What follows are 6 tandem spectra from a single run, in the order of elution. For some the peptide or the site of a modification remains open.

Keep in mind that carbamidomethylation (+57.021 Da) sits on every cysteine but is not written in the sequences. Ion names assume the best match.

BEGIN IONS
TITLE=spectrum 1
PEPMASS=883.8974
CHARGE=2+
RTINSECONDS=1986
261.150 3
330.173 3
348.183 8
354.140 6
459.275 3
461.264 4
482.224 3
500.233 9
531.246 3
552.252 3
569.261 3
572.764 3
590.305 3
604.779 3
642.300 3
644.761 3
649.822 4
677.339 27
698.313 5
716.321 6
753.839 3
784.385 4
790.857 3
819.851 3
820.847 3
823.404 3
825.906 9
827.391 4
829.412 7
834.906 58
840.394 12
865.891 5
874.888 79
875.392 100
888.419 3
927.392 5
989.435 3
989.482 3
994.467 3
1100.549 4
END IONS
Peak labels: 261.150 is y2, 348.183 is y3, 461.264 is y4, 590.305 is y5, 677.339 is y6, 840.394 is y7, 1100.549 is y9, 698.313 is y11++, 790.857 is y13++, 500.233 is b5, 927.392 is b8, 753.839 is b13++, 330.173 is y3-H2O, 354.140 is b4-H2O, 482.224 is b5-H2O, 569.261 is b6-H3PO4, 716.321 is b7-H3PO4, 829.412 is b8-H3PO4, 604.779 is b11-H3PO4++, 644.761 is b11-H2O++, 834.906 is precursor-H3PO4++, 874.888 is precursor-H2O++, 875.392 is precursor-NH3++
Peptide call: EGGQKS(ph)FLYSELSNK
Confidence: near certain
Elemental formula: C74H116N19O29P | Intensity explained: 86% | Bonds covered: 10 of 14 | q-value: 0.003 | Order not fixed by the main ion series: E1-G2, G3-Q4, F7-L8, N14-K15

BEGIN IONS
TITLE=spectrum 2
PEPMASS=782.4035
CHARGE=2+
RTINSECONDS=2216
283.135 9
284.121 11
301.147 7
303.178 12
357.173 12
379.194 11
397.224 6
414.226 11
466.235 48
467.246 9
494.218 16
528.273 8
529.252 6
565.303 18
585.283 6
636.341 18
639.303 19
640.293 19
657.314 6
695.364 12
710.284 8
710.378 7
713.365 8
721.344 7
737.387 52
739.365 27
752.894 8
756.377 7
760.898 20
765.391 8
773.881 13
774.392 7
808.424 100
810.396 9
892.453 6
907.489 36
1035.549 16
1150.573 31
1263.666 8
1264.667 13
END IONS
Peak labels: 303.178 is y2, 466.235 is y3, 565.303 is y4, 636.341 is y5, 737.387 is y6, 808.424 is y7, 907.489 is y8, 1035.549 is y9, 1150.573 is y10, 1263.666 is y11, 301.147 is b2, 414.226 is b3, 529.252 is b4, 657.314 is b5, 756.377 is b6, 283.135 is b2-H2O, 284.121 is b2-NH3, 639.303 is b5-H2O, 640.293 is b5-NH3, 739.365 is b6-NH3, 810.396 is b7-NH3, 773.881 is precursor-NH3++, 357.173 is int. LDQ, 528.273 is int. K(carb)LDQ
Peptide call: EK(carb)LDQVATAVYQR
Confidence: likely
Also possible: (carb)-EKLDQVATAVYQR [long shot]

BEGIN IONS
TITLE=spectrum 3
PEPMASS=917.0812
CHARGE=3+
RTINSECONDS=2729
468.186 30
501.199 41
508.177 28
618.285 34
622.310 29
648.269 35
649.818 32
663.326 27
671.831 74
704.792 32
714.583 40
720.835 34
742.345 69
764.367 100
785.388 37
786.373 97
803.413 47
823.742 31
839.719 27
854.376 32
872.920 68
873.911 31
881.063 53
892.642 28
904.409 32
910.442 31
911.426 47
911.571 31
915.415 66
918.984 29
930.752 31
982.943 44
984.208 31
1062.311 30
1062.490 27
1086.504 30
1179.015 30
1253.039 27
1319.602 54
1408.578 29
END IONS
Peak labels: 618.285 is y5, 786.373 is y7, 915.415 is y8, 1062.490 is y9, 501.199 is b4, 742.345 is b6, 671.831 is b12++, 764.367 is b14++, 1179.015 is b21++, 910.442 is b8-H2O, 911.426 is b8-NH3
Peptide call: AYHEQLSVAEITNACFEPAN(-nh3)QM(ox)VK
Confidence: long shot
Also possible: AYHEQLSVAEITNACFEPANQ(-nh3)M(ox)VK [long shot]

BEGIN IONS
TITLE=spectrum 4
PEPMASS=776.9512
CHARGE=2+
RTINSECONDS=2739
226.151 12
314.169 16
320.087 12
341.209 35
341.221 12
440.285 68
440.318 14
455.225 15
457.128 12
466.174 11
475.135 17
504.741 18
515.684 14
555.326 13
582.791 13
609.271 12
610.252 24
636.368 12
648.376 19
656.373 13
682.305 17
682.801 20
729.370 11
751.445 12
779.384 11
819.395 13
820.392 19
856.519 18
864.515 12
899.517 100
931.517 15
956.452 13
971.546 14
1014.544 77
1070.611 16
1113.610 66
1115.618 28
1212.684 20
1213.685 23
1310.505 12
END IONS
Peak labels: 899.517 is y8, 1014.544 is y9, 1113.610 is y10, 1212.684 is y11, 656.373 is y12++, 341.221 is b4, 440.285 is b5, 751.445 is b8, 864.515 is b9, 636.368 is b7-H2O, 314.169 is int. VVD, 1213.685 is y11 13C
Peptide call: AVAVVVDPIQSVK(carb)GK
Confidence: toss-up
Also possible: AVAVVVDPIQSVKGK(carb) [long shot]

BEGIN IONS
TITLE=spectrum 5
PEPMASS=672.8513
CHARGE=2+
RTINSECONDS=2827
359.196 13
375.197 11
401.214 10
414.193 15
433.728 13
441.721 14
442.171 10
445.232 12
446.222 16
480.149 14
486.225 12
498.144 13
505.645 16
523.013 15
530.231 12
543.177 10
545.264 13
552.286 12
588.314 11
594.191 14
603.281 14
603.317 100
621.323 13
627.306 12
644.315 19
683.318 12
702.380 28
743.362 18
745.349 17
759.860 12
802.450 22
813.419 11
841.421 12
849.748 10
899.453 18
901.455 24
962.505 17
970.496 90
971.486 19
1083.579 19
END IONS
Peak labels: 359.196 is y3, 603.317 is y5, 702.380 is y6, 899.453 is y8, 970.496 is y9, 1083.579 is y10, 375.197 is b3, 813.419 is y7-NH3, 441.721 is y8-NH3++, 401.214 is int. FLAS(-h2o)
Peptide call: NFLAS(-h2o)QVPFPSR
Confidence: toss-up

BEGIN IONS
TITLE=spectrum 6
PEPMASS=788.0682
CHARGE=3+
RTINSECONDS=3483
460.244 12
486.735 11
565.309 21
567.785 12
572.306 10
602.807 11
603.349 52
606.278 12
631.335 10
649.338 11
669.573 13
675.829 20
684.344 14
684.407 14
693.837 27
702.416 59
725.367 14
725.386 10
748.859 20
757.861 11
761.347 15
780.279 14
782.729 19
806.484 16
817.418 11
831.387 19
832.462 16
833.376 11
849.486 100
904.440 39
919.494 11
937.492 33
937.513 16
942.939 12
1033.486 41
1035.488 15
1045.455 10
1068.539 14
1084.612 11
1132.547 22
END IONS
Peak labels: 603.349 is y5, 702.416 is y6, 849.486 is y7, 565.309 is b5, 937.513 is b9, 1068.539 is b10, 684.407 is y6-H2O, 832.462 is y7-NH3, 649.338 is b6-NH3, 919.494 is b9-H2O, 460.244 is b9-H2O++, 748.859 is b14-NH3++
Peptide call: NLHSITGTLMTDTQFVSAVK(carb)R
Confidence: toss-up

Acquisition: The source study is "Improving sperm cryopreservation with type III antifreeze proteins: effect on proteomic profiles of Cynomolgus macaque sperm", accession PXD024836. Sample conditions: organism: Macaca fascicularis; material: sperm. Proteolytic enzyme: trypsin. Spectra were acquired on timsTOF Pro.